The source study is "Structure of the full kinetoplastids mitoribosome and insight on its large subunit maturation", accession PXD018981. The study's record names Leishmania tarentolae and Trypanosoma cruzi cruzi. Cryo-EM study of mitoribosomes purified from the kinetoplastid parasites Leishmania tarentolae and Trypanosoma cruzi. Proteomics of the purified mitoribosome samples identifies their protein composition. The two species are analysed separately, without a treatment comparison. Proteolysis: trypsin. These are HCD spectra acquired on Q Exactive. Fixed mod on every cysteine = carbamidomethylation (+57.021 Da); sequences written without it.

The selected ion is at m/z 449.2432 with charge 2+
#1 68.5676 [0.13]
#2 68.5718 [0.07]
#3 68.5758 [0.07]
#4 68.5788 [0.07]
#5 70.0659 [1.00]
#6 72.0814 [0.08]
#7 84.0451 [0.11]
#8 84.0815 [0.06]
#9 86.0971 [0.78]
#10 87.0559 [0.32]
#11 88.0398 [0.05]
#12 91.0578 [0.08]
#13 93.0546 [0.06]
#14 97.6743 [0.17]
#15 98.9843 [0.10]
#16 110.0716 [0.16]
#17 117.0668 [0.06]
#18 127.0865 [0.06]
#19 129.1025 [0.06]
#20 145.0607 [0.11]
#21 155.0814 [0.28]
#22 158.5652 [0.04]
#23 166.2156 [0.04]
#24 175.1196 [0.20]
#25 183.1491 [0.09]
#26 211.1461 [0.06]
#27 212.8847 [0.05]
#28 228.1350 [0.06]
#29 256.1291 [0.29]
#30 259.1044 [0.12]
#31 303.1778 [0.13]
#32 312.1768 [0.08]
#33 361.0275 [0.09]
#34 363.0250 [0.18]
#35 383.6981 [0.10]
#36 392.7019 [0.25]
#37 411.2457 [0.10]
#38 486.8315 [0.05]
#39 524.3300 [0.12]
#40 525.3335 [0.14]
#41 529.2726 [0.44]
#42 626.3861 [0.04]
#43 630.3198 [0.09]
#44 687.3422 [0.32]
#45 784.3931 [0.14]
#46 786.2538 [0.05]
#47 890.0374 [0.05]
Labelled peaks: 175.1196 y1 +R | 303.1778 y2 +Q | 529.2726 y4 +PE | 630.3198 y5 +T | 687.3422 y6 +G | 784.3931 y7 +P | 392.7019 y7^2 | 211.1461 b2 +IP | 383.6981 y7-H2O^2 | 183.1491 a2 | 127.0865 PG-CO internal | 155.0814 PG internal | 256.1291 PGT internal | 70.0659 immonium P | 84.0451 immonium E-H2O | 86.0971 immonium L/I
ID: IPGTPEQR
Confidence in the match: 99%
Competing matches: none in contention
Mods: none
Mass error: +0.3 ppm
Explained intensity: 60%
Residues the ladder does not order: P5-E6